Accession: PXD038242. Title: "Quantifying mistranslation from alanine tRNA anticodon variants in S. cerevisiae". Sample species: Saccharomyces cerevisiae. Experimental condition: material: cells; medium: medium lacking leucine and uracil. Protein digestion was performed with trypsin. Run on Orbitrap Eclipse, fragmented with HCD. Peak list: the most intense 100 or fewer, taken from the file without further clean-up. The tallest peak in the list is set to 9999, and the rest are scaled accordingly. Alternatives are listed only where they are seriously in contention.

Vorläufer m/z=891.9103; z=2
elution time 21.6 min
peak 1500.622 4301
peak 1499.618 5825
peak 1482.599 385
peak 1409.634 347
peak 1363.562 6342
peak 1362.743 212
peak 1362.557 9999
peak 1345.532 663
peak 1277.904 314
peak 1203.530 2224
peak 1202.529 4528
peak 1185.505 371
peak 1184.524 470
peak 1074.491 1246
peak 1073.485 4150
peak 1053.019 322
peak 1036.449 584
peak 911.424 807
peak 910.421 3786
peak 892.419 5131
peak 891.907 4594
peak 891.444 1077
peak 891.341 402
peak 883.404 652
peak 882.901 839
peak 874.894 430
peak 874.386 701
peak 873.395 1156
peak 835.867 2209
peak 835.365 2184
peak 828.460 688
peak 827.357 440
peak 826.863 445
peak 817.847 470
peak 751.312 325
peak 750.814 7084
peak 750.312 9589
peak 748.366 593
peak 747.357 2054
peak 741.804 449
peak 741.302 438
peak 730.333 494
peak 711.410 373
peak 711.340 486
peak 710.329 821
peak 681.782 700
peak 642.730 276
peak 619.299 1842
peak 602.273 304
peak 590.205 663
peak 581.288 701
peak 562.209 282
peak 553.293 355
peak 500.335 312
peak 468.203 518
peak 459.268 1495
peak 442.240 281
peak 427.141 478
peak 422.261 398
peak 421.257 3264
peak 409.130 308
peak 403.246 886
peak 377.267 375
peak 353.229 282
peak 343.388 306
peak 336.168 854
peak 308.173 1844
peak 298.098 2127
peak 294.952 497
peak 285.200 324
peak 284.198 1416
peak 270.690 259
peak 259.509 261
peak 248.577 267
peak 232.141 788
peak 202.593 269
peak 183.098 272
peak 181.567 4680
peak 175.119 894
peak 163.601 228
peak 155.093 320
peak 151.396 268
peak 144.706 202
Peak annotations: y1 +R 175.119, y2 +G 232.141, y4 +GK[Acetyl] 459.268, y5 +C[Carbamidomethyl] 619.299, y6 +Q 747.357, y7 +Y 910.421, y8 +Y 1073.485, y9 +E 1202.529, y10 +C[Carbamidomethyl] 1362.557, y10²⁺ 681.782, y11 +H 1499.618, y11²⁺ 750.312, y12²⁺ +K[Acetyl] 835.365, b2 +IK[Acetyl] 284.198, b3 +H 421.257, b4 +C[Carbamidomethyl] 581.288, b5 +E 710.329, b6 +Y 873.395, b7 +Y 1036.449, y4-NH3 442.240, y5-NH3 602.273, y6-NH3 730.333, y9-H2O 1184.524, y9-NH3 1185.505, y10-NH3 1345.532, y11-NH3 1482.599, y11-H2O²⁺ 741.302, y11-NH3²⁺ 741.804, b3-H2O 403.246, a4 553.293, prec-H2O²⁺ 882.901, prec²⁺ 891.907, int. HC[Carbamidomethyl] 298.098, int. K[Acetyl]H 308.173, int. HC[Carbamidomethyl]E-H2O 409.130, int. HC[Carbamidomethyl]E 427.141, int. K[Acetyl]HC[Carbamidomethyl] 468.203, int. HC[Carbamidomethyl]EY 590.205, b2+i 285.200, b3+i 422.261, y6+i 748.366, y11²⁺+i 750.814, y11²⁺+2i 751.312, y12²⁺+i 835.867, prec-H2O²⁺+i 883.404, y7+i 911.424, y8+i 1074.491, y9+i 1203.530, y10+i 1363.562, y11+i 1500.622
Best hit: IK[Acetyl]HC[Carbamidomethyl]EYYQC[Carbamidomethyl]GK[Acetyl]GR (90%)
Molecular formula: C76H115N23O23S2; Precursor error: +4.6 ppm; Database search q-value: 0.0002; Precursor neutral mass: 1781.806 Da; Stretches of unproven order: G10-K11